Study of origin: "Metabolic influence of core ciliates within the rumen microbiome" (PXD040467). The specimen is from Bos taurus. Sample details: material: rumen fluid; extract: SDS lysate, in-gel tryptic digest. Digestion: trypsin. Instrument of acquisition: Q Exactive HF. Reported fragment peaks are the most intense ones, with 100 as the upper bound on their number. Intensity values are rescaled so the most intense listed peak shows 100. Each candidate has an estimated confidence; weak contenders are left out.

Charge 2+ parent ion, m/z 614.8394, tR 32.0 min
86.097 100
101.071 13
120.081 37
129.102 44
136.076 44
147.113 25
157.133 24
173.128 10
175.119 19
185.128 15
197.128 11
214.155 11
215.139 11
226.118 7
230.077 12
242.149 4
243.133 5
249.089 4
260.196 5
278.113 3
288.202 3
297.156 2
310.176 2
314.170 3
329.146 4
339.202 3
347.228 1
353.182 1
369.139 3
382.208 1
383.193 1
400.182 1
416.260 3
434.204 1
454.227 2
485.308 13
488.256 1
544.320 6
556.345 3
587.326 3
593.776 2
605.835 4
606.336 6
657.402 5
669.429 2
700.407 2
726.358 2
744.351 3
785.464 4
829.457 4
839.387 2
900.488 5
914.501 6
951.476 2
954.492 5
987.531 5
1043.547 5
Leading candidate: QIGTC(+57.02)LAPQIK (confidence 0.99)
Chemical formula: C53H93N15O16S
Intensity explained: 48%
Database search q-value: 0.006
Observed mass: 1227.664 Da
Residues whose order the peaks leave open: Q1-I2, G3-T4, P8-Q9
Labelled peaks: immonium L/I = 86.097, y1-H2O = 129.102, y1 = 147.113, y4 = 485.308, a1 = 101.071, a2 = 214.155, prec-H2O(2+) isotope = 606.336, y2 = 260.196, y9 = 987.531, b2 = 242.149, y7 = 829.457, prec-H2O(2+) = 605.835, y5 = 556.345, internal PQI = 339.202, b7-H2O = 726.358, internal APQ = 297.156, y6 = 669.429, b9-H2O = 951.476, b4-NH3 = 383.193, b4-H2O = 382.208